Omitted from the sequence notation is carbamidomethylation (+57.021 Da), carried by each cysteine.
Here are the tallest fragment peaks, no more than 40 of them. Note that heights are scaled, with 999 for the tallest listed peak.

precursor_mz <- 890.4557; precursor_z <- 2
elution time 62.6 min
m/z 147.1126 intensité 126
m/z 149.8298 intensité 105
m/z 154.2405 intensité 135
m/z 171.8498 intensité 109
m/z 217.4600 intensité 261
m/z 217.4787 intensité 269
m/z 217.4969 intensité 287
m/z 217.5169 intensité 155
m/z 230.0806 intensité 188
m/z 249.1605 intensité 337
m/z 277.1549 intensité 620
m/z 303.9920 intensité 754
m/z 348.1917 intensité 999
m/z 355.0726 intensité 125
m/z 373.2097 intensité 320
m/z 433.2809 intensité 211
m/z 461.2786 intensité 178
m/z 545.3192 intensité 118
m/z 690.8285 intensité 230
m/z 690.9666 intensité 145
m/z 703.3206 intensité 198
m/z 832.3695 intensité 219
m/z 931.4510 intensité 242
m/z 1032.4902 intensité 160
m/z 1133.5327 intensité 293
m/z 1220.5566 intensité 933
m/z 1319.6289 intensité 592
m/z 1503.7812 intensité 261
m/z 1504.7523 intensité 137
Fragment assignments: {"y1": 147.1126, "y3": 373.2097, "y6": 703.3206, "y7": 832.3695, "y8": 931.4510, "y9": 1032.4902, "y10": 1133.5327, "y11": 1220.5566, "y12": 1319.6289, "y14": 1503.7812, "b2": 277.1549, "b3": 348.1917, "b4": 461.2786, "b14": 1504.7523, "a2": 249.1605, "a4": 433.2809}
What it could be:
- YIAIVSTTVETNDPEK (99%)
Mods: none
Share of listed intensity explained: 67%
Backbone bonds with an ion: 12 of 15
Neutral mass: 1778.897 Da
Residues whose order the peaks leave open: Y1-I2, T11-D13

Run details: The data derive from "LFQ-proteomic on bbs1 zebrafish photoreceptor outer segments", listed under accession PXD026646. Sample: Danio rerio. Recorded for this sample: material: photoreceptor outer segments (retina); genotype: wild type sibling; time: adult, 5 months; extract: sucrose gradient enriched outer segments. The proteins underwent trypsin digestion. Acquisition details: instrument Q Exactive HF, fragmentation HCD.